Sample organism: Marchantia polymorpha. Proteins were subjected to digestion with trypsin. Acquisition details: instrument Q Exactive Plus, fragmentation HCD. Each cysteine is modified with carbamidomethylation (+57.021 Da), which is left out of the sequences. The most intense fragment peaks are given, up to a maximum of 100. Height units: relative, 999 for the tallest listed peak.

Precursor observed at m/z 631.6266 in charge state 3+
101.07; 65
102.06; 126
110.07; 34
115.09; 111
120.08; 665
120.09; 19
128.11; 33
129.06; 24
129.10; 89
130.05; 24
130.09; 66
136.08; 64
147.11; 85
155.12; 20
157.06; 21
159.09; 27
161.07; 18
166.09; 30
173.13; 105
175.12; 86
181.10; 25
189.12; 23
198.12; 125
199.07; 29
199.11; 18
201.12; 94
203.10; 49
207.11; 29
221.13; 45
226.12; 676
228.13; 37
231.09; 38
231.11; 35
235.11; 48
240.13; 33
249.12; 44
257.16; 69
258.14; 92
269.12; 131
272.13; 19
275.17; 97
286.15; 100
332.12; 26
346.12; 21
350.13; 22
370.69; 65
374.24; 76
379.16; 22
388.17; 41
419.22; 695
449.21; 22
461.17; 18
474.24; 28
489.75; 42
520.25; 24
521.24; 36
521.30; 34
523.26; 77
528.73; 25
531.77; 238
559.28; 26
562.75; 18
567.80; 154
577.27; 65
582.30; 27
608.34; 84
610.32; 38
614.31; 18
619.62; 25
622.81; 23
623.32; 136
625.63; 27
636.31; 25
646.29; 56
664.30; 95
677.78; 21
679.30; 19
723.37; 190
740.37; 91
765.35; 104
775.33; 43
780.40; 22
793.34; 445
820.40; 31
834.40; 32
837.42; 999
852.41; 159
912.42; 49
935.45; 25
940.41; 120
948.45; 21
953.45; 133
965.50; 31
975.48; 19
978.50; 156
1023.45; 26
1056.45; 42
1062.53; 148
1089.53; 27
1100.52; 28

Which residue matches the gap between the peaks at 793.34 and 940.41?
A residue mass of 147.07, that of phenylalanine (F), matches the observed gap of 147.07.

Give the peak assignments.
147.11 is y1 +K, 275.17 is y2 +Q, 374.24 is y3 +V, 521.30 is y4 +F, 608.34 is y5 +S, 723.37 is y6 +D, 852.41 is y7 +E, 953.45 is y8 +T, 1100.52 is y9 +F, 286.15 is b2 +ER, 520.25 is b4 +YA, 577.27 is b5 +G, 664.30 is b6 +S, 793.34 is b7 +E, 940.41 is b8 +F, 129.10 is y1-H2O, 130.09 is y1-NH3, 257.16 is y2-H2O, 258.14 is y2-NH3, 834.40 is y7-H2O, 935.45 is y8-H2O, 269.12 is b2-NH3, 646.29 is b6-H2O, 775.33 is b7-H2O, 388.17 is b7-H2O 2+, 1023.45 is b9-H2O, 677.78 is b12-H2O 2+, 102.06 is a1, 636.31 is a6, 765.35 is a7, 912.42 is a8, 625.63 is precursor-H2O 3+, 332.12 is internal DSF-H2O, 346.12 is internal TED, 350.13 is internal DSF, 101.07 is Imm-Q, 120.08 is Imm-F, 136.08 is Imm-Y

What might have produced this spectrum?
ERYAGSEFTEDSFVQK 99%

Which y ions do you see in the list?
y1, y2, y3, y4, y5, y6, y7, y8 and y9.

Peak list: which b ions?
b2, b4, b5, b6, b7 and b8.

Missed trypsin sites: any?
Missed cleavage count: 1; located after R2.

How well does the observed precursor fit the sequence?
The expected m/z is 631.6269, making the error -0.4 ppm.